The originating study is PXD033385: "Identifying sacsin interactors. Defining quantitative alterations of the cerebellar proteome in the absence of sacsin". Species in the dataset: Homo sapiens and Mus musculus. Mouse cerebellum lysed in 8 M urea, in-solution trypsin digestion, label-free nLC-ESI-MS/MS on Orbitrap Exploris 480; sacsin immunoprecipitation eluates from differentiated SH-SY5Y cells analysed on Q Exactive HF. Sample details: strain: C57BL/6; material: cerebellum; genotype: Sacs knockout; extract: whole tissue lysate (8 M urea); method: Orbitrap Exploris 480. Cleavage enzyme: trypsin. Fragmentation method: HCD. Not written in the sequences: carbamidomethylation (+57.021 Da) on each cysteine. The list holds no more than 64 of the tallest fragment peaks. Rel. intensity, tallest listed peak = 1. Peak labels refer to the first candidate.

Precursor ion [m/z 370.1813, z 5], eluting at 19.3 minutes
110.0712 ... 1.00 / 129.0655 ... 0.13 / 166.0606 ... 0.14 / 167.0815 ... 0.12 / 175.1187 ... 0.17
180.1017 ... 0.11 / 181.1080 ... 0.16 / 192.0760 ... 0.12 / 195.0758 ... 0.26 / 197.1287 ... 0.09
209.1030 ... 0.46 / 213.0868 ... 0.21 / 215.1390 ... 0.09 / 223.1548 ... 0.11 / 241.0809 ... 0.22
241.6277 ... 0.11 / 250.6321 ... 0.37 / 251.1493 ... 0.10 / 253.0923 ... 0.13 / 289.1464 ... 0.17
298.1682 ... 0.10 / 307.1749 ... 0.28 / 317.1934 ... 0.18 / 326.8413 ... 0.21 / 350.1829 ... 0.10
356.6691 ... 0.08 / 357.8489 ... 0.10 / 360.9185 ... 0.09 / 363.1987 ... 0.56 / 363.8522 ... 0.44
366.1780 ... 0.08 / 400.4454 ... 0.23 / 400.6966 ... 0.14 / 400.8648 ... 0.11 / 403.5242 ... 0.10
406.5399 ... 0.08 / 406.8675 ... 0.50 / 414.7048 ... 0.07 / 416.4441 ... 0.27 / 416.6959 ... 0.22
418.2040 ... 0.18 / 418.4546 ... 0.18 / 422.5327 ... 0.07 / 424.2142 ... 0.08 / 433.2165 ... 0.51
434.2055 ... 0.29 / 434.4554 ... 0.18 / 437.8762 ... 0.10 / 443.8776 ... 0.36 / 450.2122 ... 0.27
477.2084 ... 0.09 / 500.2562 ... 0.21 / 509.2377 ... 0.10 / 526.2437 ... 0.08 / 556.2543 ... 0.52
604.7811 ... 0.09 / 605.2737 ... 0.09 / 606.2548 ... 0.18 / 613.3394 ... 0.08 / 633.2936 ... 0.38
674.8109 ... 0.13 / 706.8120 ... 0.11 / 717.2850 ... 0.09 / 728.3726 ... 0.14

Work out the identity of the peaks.
110.0712: immonium H, 175.1187: y1, 317.1934: y3, 403.5242: y10³⁺, 422.5327: y11³⁺, 450.2122: y7²⁺, 509.2377: y13³⁺, 556.2543: y9²⁺, 604.7811: y10²⁺, 633.2936: y11²⁺, 674.8109: y12-CH4SO²⁺, 706.8120: y12²⁺

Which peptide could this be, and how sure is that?
IAHIM[Oxidation]GPPDRCEHAAR (confidence 0.99)

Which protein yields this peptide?
Far upstream element-binding protein 2 (KHSRP, Q92945, Homo sapiens), residues 369 to 384; the same sequence is also encoded elsewhere (other genes: 1).

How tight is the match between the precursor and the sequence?
Calculation gives m/z 370.1818, hence an error of -1.4 ppm.